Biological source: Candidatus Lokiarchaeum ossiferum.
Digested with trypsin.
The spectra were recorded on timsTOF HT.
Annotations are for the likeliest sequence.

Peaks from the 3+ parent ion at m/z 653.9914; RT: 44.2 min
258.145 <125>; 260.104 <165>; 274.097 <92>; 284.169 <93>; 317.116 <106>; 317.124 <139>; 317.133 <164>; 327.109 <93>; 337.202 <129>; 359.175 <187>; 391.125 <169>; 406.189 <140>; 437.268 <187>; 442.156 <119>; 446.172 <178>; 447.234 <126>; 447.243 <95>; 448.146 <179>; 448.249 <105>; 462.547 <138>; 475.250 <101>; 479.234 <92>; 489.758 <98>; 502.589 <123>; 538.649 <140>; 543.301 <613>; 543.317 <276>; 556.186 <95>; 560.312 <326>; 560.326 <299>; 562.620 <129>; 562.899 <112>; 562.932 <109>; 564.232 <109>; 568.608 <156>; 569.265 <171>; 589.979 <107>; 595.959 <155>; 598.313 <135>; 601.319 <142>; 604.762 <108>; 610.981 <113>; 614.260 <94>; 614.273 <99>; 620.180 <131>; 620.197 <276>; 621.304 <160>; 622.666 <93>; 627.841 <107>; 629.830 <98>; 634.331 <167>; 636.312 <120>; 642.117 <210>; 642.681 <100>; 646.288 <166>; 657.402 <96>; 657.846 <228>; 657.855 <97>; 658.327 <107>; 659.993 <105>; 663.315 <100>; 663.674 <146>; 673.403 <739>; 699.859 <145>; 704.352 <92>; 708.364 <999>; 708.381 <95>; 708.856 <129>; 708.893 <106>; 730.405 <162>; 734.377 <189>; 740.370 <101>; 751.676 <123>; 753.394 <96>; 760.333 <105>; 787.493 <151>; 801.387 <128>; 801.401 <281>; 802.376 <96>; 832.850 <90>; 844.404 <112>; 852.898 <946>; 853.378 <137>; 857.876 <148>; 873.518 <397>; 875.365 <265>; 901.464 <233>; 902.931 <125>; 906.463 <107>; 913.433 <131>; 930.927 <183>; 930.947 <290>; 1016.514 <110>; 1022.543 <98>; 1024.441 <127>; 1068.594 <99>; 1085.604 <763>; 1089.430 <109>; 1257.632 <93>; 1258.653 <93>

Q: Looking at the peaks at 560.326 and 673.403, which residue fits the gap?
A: The gap is 113.077, which matches leucine or isoleucine (L/I), residue mass 113.084.

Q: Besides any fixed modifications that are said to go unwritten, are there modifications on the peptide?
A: None.

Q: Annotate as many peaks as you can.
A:
284.169 y_2 +HK
447.234 y_3 +Y
560.326 y_4 +L
673.403 y_5 +L
337.202 y_5^2
873.518 y_7 +SI
437.268 y_7^2
1085.604 y_9 +PD
543.301 y_9^2
1257.632 y_11 +GD
657.846 y_12^2 +G
708.364 y_13^2 +T
801.387 y_15^2 +GE
852.898 y_16^2 +C
930.947 y_18^2 +GV
359.175 b_4
646.288 b_7 +GET
760.333 b_9 +GG
875.365 b_10 +D
699.859 y_13-NH3^2
260.104 int GVC
391.125 int CGET

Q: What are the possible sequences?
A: VGVCGETGGDPDSILLYHK
ID confidence: 99%